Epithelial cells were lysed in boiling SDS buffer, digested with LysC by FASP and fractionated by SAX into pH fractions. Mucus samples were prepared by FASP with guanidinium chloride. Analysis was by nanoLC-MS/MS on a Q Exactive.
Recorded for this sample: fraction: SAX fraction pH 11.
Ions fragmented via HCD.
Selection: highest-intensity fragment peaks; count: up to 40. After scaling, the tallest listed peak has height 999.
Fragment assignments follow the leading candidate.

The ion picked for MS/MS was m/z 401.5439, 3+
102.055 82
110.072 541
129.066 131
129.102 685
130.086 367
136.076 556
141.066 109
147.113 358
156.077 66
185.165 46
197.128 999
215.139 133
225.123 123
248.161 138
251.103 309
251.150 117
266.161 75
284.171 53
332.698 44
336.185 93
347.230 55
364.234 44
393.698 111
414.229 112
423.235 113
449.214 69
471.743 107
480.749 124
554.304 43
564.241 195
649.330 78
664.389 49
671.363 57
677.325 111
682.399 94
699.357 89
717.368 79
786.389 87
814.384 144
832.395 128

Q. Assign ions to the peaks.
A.
129.102 y1-H2O+
136.076 imm(Y)
110.072 imm(H)
130.086 y1-NH3+
147.113 y1+
564.241 internal-DYER
215.139 a2+
480.749 y7++
225.123 b2-H2O+
251.150 internal-IH
423.235 y6++
414.229 y6-H2O++
471.743 y7-H2O++
682.399 y5+
102.055 a1+
266.161 y2-H2O+
449.214 internal-YER
284.171 y2+
664.389 y5-H2O+
332.698 y5-H2O++

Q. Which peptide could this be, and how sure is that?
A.
- ELDYERIHK (99%)

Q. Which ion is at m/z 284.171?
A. m/z 284.171 is identified as y2+, representing the last 2 residues (HK), charge 1+.

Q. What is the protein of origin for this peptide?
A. UDP-glucose 6-dehydrogenase (Ugdh, O70475), residues 422 to 430.

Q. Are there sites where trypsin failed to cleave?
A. Missed cleavage count: 1; located after R6.

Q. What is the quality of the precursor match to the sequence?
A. The mass error is +0.6 ppm, as the calculated m/z is 401.5437.